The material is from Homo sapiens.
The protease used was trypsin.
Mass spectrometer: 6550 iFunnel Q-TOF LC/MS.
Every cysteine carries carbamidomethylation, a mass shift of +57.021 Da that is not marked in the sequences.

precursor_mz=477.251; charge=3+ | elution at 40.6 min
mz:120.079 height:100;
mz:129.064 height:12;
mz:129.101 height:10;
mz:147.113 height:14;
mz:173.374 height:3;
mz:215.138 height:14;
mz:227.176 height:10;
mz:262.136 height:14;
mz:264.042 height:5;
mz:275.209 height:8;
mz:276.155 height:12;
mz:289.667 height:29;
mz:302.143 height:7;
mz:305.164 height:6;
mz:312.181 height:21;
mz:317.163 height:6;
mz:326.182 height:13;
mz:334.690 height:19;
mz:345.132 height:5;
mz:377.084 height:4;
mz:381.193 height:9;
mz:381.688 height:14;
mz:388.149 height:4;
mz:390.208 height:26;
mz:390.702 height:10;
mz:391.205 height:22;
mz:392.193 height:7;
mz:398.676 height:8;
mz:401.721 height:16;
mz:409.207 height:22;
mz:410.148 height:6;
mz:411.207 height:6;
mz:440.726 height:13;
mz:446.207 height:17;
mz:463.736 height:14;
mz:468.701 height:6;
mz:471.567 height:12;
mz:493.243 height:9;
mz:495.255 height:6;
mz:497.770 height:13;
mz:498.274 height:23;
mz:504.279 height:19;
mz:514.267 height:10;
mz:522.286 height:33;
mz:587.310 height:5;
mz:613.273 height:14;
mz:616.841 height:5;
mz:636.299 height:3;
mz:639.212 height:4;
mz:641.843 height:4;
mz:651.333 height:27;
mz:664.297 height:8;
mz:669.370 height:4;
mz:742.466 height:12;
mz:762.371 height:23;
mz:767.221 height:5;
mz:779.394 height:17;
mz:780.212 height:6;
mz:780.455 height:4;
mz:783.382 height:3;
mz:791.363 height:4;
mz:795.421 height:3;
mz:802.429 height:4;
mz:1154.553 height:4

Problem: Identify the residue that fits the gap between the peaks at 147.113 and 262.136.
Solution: Observed difference: 115.023. Matching residue: aspartate (D). Residue mass: 115.027.

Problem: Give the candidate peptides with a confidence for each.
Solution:
1. FKDIFQEIFDK (prob. 99%)

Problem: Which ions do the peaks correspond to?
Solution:
- 120.08: imm. F
- 129.10: y1-H2O
- 147.11: y1
- 262.14: y2
- 317.16: y5-H2O 2+
- 326.18: b5 2+
- 381.19: y6-H2O 2+
- 381.69: b6-NH3 2+
- 390.21: b6 2+
- 391.21: b3
- 409.21: y3
- 446.21: b7-NH3 2+
- 463.74: y7 2+
- 471.57: prec-NH3 3+
- 504.28: b4
- 522.29: y4
- 641.84: y10 2+
- 651.33: y5
- 762.37: b6-NH3
- 779.39: b6
- 1154.55: y9

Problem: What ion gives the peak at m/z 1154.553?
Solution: m/z 1154.553 corresponds to y9, i.e. the last 9 residues (DIFQEIFDK), charge 1+.